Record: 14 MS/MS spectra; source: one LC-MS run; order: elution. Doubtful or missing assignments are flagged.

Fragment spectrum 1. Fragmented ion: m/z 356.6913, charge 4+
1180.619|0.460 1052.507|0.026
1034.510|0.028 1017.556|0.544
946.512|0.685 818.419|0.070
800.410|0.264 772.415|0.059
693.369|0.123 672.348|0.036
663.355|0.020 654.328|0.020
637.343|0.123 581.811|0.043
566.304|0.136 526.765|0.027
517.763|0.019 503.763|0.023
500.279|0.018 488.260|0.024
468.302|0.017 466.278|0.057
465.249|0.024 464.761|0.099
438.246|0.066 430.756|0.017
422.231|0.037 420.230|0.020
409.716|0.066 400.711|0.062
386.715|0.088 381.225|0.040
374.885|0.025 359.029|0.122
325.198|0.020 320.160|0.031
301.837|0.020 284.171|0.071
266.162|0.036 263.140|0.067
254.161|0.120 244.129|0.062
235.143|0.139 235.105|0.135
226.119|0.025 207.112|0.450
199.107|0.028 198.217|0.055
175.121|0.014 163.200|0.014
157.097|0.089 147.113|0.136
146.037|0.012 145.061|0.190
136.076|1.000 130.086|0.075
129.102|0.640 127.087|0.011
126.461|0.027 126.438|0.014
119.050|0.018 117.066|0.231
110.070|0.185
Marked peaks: 147.11 -> y1 +K, 284.17 -> y2 +H, 381.23 -> y3 +P, 438.25 -> y4 +G, 693.37 -> y7 +PSA, 946.51 -> y9 +PR, 1017.56 -> y10 +A, 1180.62 -> y11 +Y, 145.06 -> b2 +SG, 244.13 -> b3 +V, 129.10 -> y1-H2O, 130.09 -> y1-NH3, 266.16 -> y2-H2O, 464.76 -> y9-H2O^2, 465.25 -> y9-NH3^2, 500.28 -> y10-H2O^2, 581.81 -> y11-H2O^2, 226.12 -> b3-H2O, 117.07 -> a2, 157.10 -> internal GV, 207.11 -> internal YA-CO, 235.11 -> internal YA, 235.14 -> internal VY-CO, 254.16 -> internal PR, 263.14 -> internal VY, 320.16 -> internal GVY, 325.20 -> internal APR, 488.26 -> internal YAPR, 566.30 -> internal PRPSAG, 110.07 -> immonium H, 136.08 -> immonium Y
Best hit: SGVYAPRPSAGPHK - 99%
Formula: C63H98N20O18; Matched intensity: 81%; Specificity: one end was not made by the enzyme

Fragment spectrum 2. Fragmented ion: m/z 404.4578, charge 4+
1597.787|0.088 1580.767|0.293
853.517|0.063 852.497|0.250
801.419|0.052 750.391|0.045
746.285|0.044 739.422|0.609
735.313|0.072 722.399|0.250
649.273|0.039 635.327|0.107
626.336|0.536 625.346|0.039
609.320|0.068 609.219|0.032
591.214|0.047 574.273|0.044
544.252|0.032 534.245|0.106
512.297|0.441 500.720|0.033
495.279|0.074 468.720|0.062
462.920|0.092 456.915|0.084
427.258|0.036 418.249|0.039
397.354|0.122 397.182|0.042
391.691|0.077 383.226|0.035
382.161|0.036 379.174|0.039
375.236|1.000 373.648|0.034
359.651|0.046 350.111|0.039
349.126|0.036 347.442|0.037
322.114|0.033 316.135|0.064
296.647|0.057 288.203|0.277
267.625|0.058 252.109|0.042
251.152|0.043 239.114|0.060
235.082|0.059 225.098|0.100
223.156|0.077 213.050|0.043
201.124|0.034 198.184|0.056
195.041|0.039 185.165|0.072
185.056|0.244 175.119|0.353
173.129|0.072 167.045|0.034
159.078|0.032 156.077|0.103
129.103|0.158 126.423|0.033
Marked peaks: 175.12 -> y1 +R, 288.20 -> y2 +L, 375.24 -> y3 +S, 512.30 -> y4 +H, 626.34 -> y5 +N, 739.42 -> y6 +L, 852.50 -> y7 +I, 495.28 -> y8^2 +H, 382.16 -> b7^2, 722.40 -> y6-NH3, 418.25 -> y7-NH3^2, 213.05 -> b2-NH3, 349.13 -> b3-H2O, 350.11 -> b3-NH3, 609.22 -> b6-NH3, 746.29 -> b7-NH3, 373.65 -> b7-NH3^2, 159.08 -> internal TG, 173.13 -> internal SL-CO, 201.12 -> internal SL, 223.16 -> internal HI-CO, 225.10 -> internal HS, 239.11 -> internal HT, 251.15 -> internal HI, 252.11 -> internal NH, 397.18 -> internal HTGT
Best hit: NN(deam)HTGTHILNHSLR - 60% or N(deam)NHTGTHILNHSLR - 35%
These differ only in where the modification sits.

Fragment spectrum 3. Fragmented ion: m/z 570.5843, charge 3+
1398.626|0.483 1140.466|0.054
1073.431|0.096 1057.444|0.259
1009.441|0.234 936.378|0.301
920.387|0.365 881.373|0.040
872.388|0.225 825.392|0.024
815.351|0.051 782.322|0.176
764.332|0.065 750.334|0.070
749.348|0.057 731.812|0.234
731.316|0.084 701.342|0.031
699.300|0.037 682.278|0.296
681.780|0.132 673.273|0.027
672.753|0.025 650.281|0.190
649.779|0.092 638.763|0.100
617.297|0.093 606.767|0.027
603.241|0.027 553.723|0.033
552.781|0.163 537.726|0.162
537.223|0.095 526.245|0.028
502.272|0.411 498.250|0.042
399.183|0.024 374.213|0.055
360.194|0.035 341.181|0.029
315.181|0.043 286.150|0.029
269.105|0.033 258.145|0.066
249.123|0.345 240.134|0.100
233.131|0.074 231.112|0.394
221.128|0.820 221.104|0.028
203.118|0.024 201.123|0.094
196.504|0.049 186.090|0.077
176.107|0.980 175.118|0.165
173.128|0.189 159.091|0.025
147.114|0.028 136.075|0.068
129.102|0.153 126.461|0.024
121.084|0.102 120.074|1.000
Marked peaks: 175.12 -> y1 +R, 374.21 -> y3 +AQ, 502.27 -> y4 +Q, 617.30 -> y5 +D, 764.33 -> y6 +M(ox), 936.38 -> y8 +GD, 1073.43 -> y9 +H, 537.22 -> y9^2, 681.78 -> y12^2 +SAM, 731.32 -> y13^2 +V, 249.12 -> b2 +FT, 286.15 -> y2-NH3, 1009.44 -> y9-CH4SO, 649.78 -> y12-CH4SO^2, 673.27 -> y12-NH3^2, 231.11 -> b2-H2O, 221.13 -> a2, 240.13 -> internal VSA-H2O, 258.15 -> internal VSA
Best hit: FTVSAMHGDM(ox)DQAQR - 99%
Formula: C69H108N22O25S2; Matched intensity: 36%; Specificity: one end was not made by the enzyme

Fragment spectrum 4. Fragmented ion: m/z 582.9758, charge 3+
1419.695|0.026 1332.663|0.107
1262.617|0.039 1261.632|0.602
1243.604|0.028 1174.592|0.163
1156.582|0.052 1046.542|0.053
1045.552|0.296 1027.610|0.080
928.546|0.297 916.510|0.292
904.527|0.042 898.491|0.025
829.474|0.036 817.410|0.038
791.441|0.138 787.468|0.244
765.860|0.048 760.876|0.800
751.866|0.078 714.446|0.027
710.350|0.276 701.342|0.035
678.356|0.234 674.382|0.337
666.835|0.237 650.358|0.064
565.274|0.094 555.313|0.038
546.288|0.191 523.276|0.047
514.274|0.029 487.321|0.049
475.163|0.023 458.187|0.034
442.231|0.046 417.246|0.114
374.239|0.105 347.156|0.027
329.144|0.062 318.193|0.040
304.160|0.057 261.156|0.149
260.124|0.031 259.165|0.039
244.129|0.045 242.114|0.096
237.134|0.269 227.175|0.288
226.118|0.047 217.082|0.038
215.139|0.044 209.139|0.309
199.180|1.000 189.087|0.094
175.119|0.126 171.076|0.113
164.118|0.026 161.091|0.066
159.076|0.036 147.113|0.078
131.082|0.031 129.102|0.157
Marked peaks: 175.12 -> y1 +R, 304.16 -> y2 +E, 417.25 -> y3 +I, 546.29 -> y4 +E, 674.38 -> y5 +K, 787.47 -> y6 +I, 916.51 -> y7 +E, 1045.55 -> y8 +E, 523.28 -> y8^2, 1174.59 -> y9 +E, 1261.63 -> y10 +S, 1332.66 -> y11 +A, 666.84 -> y11^2, 1419.70 -> y12 +S, 710.35 -> y12^2, 760.88 -> y13^2 +T, 817.41 -> y14^2 +I, 227.18 -> b2 +LI, 898.49 -> y7-H2O, 514.27 -> y8-H2O^2, 1156.58 -> y9-H2O, 701.34 -> y12-H2O^2, 751.87 -> y13-H2O^2, 555.31 -> b6-H2O, 199.18 -> a2, 131.08 -> internal SA-CO, 159.08 -> internal SA, 161.09 -> internal TS-CO, 171.08 -> internal TS-H2O, 189.09 -> internal TS, 215.14 -> internal IT, 217.08 -> internal SE, 242.11 -> internal TSA-H2O, 260.12 -> internal TSA, 347.16 -> internal TSAS, 475.16 -> internal SEEE
Best hit: LITSASEEEIKEIER - 99%
Formula: C74H127N19O29; Matched intensity: 70%; Specificity: one end was not made by the enzyme

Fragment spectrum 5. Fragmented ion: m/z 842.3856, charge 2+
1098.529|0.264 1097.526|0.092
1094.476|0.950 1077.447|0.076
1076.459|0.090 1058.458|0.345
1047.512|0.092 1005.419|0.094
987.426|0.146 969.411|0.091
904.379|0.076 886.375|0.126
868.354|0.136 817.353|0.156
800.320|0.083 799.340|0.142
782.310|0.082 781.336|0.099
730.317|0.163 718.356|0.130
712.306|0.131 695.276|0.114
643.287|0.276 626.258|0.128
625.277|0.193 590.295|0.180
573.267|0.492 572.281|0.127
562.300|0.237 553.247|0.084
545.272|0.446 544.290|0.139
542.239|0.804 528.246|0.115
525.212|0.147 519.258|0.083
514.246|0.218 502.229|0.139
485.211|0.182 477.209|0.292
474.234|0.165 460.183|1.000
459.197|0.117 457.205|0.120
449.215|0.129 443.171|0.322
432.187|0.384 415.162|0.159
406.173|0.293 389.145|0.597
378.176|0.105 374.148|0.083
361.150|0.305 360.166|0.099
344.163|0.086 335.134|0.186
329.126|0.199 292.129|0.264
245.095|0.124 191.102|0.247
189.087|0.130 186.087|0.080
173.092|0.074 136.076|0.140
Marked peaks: 191.10 -> y2 +TA, 553.25 -> y6, 1094.48 -> y11, 186.09 -> b2 +AN, 406.17 -> b4 +GY, 477.21 -> b5 +A, 590.30 -> b6 +I, 173.09 -> y2-H2O, 1076.46 -> y11-H2O, 1077.45 -> y11-NH3, 389.15 -> b4-NH3, 459.20 -> b5-H2O, 460.18 -> b5-NH3, 572.28 -> b6-H2O, 573.27 -> b6-NH3, 378.18 -> a4, 449.22 -> a5, 562.30 -> a6, 292.13 -> internal GYA, 329.13 -> internal PAC(cam), 335.13 -> internal NGY, 374.15 -> internal C(cam)NV, 443.17 -> internal PAC(cam)N, 542.24 -> internal PAC(cam)NV, 643.29 -> internal PAC(cam)NVT, 136.08 -> immonium Y
Best hit: ANGYAIPAC(cam)NVTSSSTA - 90%
Formula: C69H110N20O27S; Matched intensity: 56%; Specificity: one end was not made by the enzyme

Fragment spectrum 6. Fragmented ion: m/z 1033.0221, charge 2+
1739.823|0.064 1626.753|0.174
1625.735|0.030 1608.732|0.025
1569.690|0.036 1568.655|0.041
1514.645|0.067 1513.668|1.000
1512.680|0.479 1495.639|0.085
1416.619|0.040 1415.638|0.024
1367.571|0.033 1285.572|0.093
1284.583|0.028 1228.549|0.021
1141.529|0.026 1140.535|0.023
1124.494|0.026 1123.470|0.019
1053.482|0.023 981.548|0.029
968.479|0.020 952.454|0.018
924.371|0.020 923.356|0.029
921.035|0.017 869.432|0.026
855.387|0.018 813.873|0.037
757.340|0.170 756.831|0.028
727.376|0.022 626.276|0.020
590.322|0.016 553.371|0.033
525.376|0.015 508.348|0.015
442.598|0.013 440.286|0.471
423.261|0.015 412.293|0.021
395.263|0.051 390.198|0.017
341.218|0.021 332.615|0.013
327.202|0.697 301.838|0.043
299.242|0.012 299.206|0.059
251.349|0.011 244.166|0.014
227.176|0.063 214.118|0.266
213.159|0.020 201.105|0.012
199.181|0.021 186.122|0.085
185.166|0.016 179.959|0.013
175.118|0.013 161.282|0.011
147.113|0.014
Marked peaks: 147.11 -> y1 +K, 390.20 -> y3 +NE, 590.32 -> y5 +SI, 727.38 -> y6 +H, 952.45 -> y9 +D(-h2o)GA, 1053.48 -> y10 +T, 1140.54 -> y11 +S, 1284.58 -> y13 +GS, 1415.64 -> y14 +M, 1512.68 -> y15 +P, 756.83 -> y15^2, 1625.74 -> y16 +L, 214.12 -> b2 +NV, 327.20 -> b3 +L, 440.29 -> b4 +L, 553.37 -> b5 +L, 1495.64 -> y15-NH3, 1608.73 -> y16-NH3, 423.26 -> b4-NH3, 186.12 -> a2, 299.21 -> a3, 412.29 -> a4, 525.38 -> a5, 185.17 -> internal VL-CO, 199.18 -> internal LL-CO, 213.16 -> internal VL, 227.18 -> internal LL, 1141.53 -> y11 iso1
Best hit: NVLLLPMGSSTD(-h2o)GAHSINEK - 80%

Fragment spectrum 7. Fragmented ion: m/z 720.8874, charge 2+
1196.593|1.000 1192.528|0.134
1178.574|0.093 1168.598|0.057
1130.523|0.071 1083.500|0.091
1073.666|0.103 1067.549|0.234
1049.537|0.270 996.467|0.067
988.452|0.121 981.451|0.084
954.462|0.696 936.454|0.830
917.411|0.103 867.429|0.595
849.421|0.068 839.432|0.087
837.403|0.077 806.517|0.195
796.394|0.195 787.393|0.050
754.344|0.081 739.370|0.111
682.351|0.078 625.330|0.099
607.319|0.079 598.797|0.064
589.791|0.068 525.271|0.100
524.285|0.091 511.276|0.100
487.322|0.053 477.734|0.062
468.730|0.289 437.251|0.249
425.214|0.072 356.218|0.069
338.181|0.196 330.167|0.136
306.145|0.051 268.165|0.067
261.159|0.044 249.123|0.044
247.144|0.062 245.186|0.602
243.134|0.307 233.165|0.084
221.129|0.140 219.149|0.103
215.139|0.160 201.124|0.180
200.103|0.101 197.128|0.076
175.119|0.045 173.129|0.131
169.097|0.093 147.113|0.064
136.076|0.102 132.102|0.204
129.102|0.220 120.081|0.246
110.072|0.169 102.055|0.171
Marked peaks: 132.10 -> y1 +L, 245.19 -> y2 +L, 201.12 -> b2 +LS, 338.18 -> b3 +H, 437.25 -> b4 +V, 524.29 -> b5 +S, 625.33 -> b6 +T, 682.35 -> b7 +G, 739.37 -> b8 +G, 796.39 -> b9 +G, 867.43 -> b10 +A, 954.46 -> b11 +S, 477.73 -> b11^2, 1067.55 -> b12 +L, 1196.59 -> b13 +E, 598.80 -> b13^2, 356.22 -> y3-H2O, 607.32 -> b6-H2O, 849.42 -> b10-H2O, 425.21 -> b10-H2O^2, 936.45 -> b11-H2O, 468.73 -> b11-H2O^2, 1049.54 -> b12-H2O, 525.27 -> b12-H2O^2, 1178.57 -> b13-H2O, 589.79 -> b13-H2O^2, 173.13 -> a2, 839.43 -> a10, 1168.60 -> a13, 215.14 -> internal LE-CO, 243.13 -> internal LE, 330.17 -> internal SLE, 102.06 -> immonium E, 110.07 -> immonium H
Best hit: LSHVSTGGGASLELL - 99%
Formula: C62H105N17O22; Matched intensity: 73%; Specificity: one end was not made by the enzyme

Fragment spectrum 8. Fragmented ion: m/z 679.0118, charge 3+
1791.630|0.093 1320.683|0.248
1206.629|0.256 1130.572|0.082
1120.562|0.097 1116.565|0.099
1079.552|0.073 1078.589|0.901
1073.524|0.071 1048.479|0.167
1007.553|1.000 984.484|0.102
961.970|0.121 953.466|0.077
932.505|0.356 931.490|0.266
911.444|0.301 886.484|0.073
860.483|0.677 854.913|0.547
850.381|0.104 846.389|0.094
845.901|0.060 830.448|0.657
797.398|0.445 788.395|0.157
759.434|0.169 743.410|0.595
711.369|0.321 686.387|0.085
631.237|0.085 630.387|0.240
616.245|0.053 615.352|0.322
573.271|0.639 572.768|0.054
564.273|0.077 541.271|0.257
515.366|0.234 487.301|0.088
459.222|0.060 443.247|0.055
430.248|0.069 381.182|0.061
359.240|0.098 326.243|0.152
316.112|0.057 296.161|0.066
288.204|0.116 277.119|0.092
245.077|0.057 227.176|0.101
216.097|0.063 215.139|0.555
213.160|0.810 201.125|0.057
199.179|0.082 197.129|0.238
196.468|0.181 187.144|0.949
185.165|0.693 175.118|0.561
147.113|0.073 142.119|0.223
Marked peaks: 175.12 -> y1 +R, 288.20 -> y2 +L, 359.24 -> y3 +A, 487.30 -> y4 +Q, 615.35 -> y5 +Q, 686.39 -> y6 +A, 743.41 -> y7 +G, 830.45 -> y8 +S, 931.49 -> y9 +T, 911.44 -> y17^2, 213.16 -> b2 +IV, 326.24 -> b3 +I, 845.90 -> y16-H2O^2, 846.39 -> y16-NH3^2, 185.17 -> a2, 216.10 -> internal SGA, 316.11 -> internal DEA
Best hit: IVILDEADSM(ox)TSGAQQALR as its M+1 isotope - 99%
Formula: C84H144N24O32S; Matched intensity: 32%

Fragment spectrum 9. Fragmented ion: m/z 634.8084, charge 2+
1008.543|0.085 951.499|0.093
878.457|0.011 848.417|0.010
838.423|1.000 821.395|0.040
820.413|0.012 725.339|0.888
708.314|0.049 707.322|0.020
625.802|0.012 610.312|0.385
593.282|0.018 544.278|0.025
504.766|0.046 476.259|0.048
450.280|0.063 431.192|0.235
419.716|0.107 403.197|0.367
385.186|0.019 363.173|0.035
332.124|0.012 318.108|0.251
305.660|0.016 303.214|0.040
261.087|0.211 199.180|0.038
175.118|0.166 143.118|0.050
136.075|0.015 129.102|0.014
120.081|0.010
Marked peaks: 175.12 -> y1 +R, 303.21 -> y2 +K, 450.28 -> y3 +F, 610.31 -> y4 +C(cam), 725.34 -> y5 +D, 363.17 -> y5^2, 838.42 -> y6 +I, 419.72 -> y6^2, 951.50 -> y7 +I, 476.26 -> y7^2, 504.77 -> y8^2 +G, 261.09 -> b2 +YN(-nh3), 318.11 -> b3 +G, 431.19 -> b4 +I, 544.28 -> b5 +I, 593.28 -> y4-NH3, 707.32 -> y5-H2O, 708.31 -> y5-NH3, 820.41 -> y6-H2O, 821.40 -> y6-NH3, 403.20 -> a4, 625.80 -> precursor-H2O^2, 120.08 -> immonium F, 136.08 -> immonium Y
Best hit: YN(-nh3)GIIDC(cam)FKR - 70%

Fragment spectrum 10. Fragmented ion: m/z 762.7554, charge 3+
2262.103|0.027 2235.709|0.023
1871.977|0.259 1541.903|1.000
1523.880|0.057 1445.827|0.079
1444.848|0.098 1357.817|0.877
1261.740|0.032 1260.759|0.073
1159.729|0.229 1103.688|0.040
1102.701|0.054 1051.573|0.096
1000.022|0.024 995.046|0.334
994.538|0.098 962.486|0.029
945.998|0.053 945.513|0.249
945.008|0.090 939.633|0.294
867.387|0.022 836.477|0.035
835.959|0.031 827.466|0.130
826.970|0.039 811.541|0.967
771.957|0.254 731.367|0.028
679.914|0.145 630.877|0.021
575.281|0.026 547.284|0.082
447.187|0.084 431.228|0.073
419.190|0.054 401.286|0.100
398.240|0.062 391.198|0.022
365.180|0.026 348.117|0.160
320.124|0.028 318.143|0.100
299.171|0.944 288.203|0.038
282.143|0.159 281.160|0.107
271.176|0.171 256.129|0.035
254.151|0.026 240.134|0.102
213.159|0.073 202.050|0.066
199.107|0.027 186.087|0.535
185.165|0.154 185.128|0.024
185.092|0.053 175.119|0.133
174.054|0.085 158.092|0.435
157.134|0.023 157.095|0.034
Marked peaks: 175.12 -> y1 +R, 288.20 -> y2 +L, 401.29 -> y3 +L, 811.54 -> y7, 939.63 -> y8 +K, 1102.70 -> y9 +Y, 1159.73 -> y10 +G, 1260.76 -> y11 +T, 1357.82 -> y12 +P, 1444.85 -> y13 +S, 1541.90 -> y14 +P, 945.01 -> y16^2 +W(diox)E, 994.54 -> y17^2 +V, 186.09 -> b2 +NA, 299.17 -> b3 +L, 398.24 -> b4 +V, 1000.02 -> b18^2, 1523.88 -> y14-H2O, 826.97 -> y15-H2O^2, 827.47 -> y15-NH3^2, 1871.98 -> y16-NH3, 281.16 -> b3-H2O, 282.14 -> b3-NH3, 158.09 -> a2, 271.18 -> a3, 157.10 -> internal PS-CO, 157.13 -> internal AL-CO, 185.09 -> internal PS, 185.13 -> internal AL, 185.17 -> internal LV-CO, 199.11 -> internal PT, 213.16 -> internal LV, 256.13 -> internal PTG, 318.14 -> internal VW(diox), 320.12 -> internal W(diox)E-CO, 348.12 -> internal W(diox)E, 419.19 -> internal PTGY, 431.23 -> internal LVW(diox), 447.19 -> internal VW(diox)E, 547.28 -> internal PTGYK
Best hit: NALVW(diox)EPSPTGYKPTLVLLR - 90%
Formula: C106H168N26O30; Matched intensity: 81%

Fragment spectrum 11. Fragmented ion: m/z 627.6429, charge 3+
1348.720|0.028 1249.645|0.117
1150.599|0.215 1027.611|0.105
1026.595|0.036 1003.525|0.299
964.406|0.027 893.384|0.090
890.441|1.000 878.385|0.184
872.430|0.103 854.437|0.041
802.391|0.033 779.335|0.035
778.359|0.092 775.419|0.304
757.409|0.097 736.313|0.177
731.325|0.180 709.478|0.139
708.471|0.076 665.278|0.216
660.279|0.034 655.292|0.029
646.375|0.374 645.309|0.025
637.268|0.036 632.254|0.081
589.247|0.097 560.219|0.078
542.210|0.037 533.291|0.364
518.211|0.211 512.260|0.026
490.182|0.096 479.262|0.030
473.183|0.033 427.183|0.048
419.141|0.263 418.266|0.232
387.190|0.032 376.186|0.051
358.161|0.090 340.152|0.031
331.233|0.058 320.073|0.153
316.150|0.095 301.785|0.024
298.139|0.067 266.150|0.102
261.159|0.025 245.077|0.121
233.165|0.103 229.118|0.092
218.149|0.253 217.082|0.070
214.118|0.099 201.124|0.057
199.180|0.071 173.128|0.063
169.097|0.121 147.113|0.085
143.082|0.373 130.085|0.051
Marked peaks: 147.11 -> y1 +K, 218.15 -> y2 +A, 331.23 -> y3 +I, 418.27 -> y4 +S, 533.29 -> y5 +D, 646.38 -> y6 +L, 775.42 -> y7 +E, 890.44 -> y8 +D, 1003.53 -> y9 +L, 1150.60 -> y10 +F, 1249.65 -> y11 +V, 1348.72 -> y12 +V, 143.08 -> b2 +AA, 214.12 -> b3 +A, 632.25 -> b6 +PC(cys)V, 731.33 -> b7 +V, 878.39 -> b8 +F, 130.09 -> y1-NH3, 201.12 -> y2-NH3, 757.41 -> y7-H2O, 872.43 -> y8-H2O, 169.10 -> internal AP, 217.08 -> internal DE-CO, 229.12 -> internal LD, 233.17 -> internal FL-CO, 245.08 -> internal DE, 261.16 -> internal FL, 298.14 -> internal LDS-H2O, 316.15 -> internal LDS, 320.07 -> internal PC(cys), 340.15 -> internal LDE-H2O, 358.16 -> internal LDE, 376.19 -> internal FLD, 419.14 -> internal PC(cys)V, 473.18 -> internal DELD, 518.21 -> internal PC(cys)VV, 665.28 -> internal PC(cys)VVF, 778.36 -> internal PC(cys)VVFL
Best hit: AAAPC(cys)VVFLDELDSIAK - 85%
Formula: C82H133N19O27S2; Matched intensity: 80%

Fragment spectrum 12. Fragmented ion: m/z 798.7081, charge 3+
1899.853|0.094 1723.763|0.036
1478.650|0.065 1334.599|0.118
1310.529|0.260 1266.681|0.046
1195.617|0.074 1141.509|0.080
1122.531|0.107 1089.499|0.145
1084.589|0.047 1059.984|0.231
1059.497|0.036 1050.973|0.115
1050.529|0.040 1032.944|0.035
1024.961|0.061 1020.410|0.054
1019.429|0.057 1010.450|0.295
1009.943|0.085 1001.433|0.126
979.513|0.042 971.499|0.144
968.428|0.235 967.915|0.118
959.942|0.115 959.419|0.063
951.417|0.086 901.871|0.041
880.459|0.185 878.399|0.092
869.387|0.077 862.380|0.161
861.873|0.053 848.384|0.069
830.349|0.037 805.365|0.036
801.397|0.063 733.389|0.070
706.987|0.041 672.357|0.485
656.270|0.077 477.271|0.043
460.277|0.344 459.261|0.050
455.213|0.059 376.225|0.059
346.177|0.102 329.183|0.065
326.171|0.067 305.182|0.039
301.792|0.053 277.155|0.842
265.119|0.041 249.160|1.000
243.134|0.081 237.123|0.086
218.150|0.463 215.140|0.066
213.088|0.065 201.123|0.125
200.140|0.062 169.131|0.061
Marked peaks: 218.15 -> y2 +AK, 460.28 -> y4 +LE, 672.36 -> y6 +PD, 801.40 -> y7 +E, 971.50 -> y9 +GL, 1084.59 -> y10 +L, 1334.60 -> y12 +PD(ca), 1478.65 -> y14 +GS, 959.42 -> y17^2 +YFE, 1009.94 -> y18^2 +T, 1059.50 -> y19^2 +V, 277.16 -> b2 +LY, 376.23 -> b3 +V, 477.27 -> b4 +T, 1310.53 -> b11, 200.14 -> y2-H2O, 201.12 -> y2-NH3, 329.18 -> y3-H2O, 869.39 -> y16-NH3^2, 1899.85 -> y17-H2O, 1001.43 -> y18-NH3^2, 1050.97 -> y19-NH3^2, 459.26 -> b4-H2O, 249.16 -> a2, 213.09 -> internal PD, 215.14 -> internal LE-CO, 237.12 -> internal TY-CO, 243.13 -> internal LE, 265.12 -> internal TY, 326.17 -> internal PDL, 455.21 -> internal LEPD
Best hit: LYVTYFEGSPDLGLEPDLEAK + a calcium ion in place of two protons (+37.947 Da) (site open) - 90%

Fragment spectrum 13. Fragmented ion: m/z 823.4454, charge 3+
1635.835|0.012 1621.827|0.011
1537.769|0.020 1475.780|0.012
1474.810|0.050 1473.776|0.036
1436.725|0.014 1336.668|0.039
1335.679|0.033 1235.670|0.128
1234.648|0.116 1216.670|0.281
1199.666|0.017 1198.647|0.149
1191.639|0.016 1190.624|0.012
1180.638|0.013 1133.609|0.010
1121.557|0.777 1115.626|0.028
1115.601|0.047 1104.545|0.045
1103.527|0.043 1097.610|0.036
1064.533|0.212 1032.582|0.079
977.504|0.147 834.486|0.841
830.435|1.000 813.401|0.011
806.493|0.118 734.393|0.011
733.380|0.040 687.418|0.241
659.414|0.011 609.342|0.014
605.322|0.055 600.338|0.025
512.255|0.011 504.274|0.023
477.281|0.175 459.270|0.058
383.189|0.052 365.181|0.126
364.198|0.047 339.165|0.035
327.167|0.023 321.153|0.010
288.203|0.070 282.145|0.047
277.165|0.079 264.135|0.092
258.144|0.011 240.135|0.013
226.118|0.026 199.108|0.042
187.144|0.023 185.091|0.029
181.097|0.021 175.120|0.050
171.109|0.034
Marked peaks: 175.12 -> y1 +R, 288.20 -> y2 +I, 504.27 -> y4 +SE, 605.32 -> y5 +T, 733.38 -> y6 +Q, 830.44 -> y7 +P, 977.50 -> y8 +F, 1064.53 -> y9 +S, 1121.56 -> y10 +G, 1234.65 -> y11 +I, 1335.68 -> y12 +T, 1436.73 -> y13 +T, 1537.77 -> y14 +T, 277.17 -> b2 +(+26)-HL, 364.20 -> b3 +S, 477.28 -> b4 +L, 687.42 -> b6 +PL, 834.49 -> b7 +F, 1032.58 -> b9 +PT, 813.40 -> y7-NH3, 1104.55 -> y10-NH3, 459.27 -> b4-H2O, 1115.63 -> b10-H2O, 1216.67 -> b11-H2O, 806.49 -> a7, 181.10 -> internal PT-H2O, 199.11 -> internal PT, 226.12 -> internal PQ, 240.14 -> internal IGS-H2O, 258.14 -> internal IGS, 327.17 -> internal PQT
Best hit: (+26)-HLSLPLFPTTTIGSFPQTSEIR - 85%
Matched intensity: 80%

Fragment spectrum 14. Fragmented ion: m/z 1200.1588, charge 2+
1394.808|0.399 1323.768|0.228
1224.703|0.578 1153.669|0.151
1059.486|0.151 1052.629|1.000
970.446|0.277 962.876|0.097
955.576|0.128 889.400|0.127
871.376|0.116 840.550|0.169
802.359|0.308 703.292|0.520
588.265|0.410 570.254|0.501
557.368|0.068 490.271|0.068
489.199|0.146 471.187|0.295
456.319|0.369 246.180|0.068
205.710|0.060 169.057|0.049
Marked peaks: 246.18 -> y2 +VK, 456.32 -> y4 +PI, 557.37 -> y5 +T, 840.55 -> y8 +GLI, 955.58 -> y9 +N(deam), 1052.63 -> y10 +P, 1153.67 -> y11 +T, 1224.70 -> y12 +A, 1323.77 -> y13 +V, 1394.81 -> y14 +A, 489.20 -> b4-NH3, 588.27 -> b5-NH3, 703.29 -> b6-NH3, 802.36 -> b7-NH3, 889.40 -> b8-NH3, 1059.49 -> b10-NH3
Best hit: QFETVDVSVAVATPN(deam)GLITPIVK - 90%
Formula: C109H179N25O35; Matched intensity: 77%

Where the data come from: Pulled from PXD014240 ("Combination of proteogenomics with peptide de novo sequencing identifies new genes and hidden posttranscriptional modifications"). The sample material stems from Sordaria macrospora. Conditions of this sample: strain: R19027 (wild type); genotype: wild type; genome: PRJNA391581; material: mycelium; time: 7 days; medium: BMM liquid medium; method: trypsin digestion, pH 8. Proteins were cut into peptides with trypsin.